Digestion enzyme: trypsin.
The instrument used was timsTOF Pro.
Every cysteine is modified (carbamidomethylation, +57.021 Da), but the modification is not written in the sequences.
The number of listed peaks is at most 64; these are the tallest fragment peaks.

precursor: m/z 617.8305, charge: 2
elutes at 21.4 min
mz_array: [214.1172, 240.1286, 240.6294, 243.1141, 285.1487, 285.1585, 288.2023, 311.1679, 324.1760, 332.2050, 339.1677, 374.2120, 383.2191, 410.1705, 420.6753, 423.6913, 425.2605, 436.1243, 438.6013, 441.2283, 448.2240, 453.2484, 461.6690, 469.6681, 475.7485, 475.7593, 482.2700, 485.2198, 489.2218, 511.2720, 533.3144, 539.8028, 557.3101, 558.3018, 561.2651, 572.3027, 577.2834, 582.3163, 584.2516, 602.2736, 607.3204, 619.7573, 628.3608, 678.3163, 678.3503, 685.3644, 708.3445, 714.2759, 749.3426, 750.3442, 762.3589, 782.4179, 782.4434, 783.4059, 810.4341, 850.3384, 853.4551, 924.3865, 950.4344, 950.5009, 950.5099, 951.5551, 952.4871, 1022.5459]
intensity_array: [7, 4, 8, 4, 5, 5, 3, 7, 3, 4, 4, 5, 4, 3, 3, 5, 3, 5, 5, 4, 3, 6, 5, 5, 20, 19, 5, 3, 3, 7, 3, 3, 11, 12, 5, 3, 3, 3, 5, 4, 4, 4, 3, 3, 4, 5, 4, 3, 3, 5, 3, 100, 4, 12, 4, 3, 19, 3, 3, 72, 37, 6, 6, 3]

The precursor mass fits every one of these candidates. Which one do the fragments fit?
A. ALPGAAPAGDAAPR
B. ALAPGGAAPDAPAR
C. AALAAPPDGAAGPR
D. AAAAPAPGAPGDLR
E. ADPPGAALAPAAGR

D, that is, AAAAPAPGAPGDLR.

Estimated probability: 0.99
Fragment ions:
288.20 → y(2) +LR
557.31 → y(5) +PGD
685.36 → y(7) +GA
782.42 → y(8) +P
853.46 → y(9) +A
950.51 → y(10) +P
475.76 → y(10)++
511.27 → y(11)++ +A
582.32 → y(13)++ +AA
214.12 → b(3) +AAA
285.16 → b(4) +A
453.25 → b(6) +PA
607.32 → b(8) +PG
678.35 → b(9) +A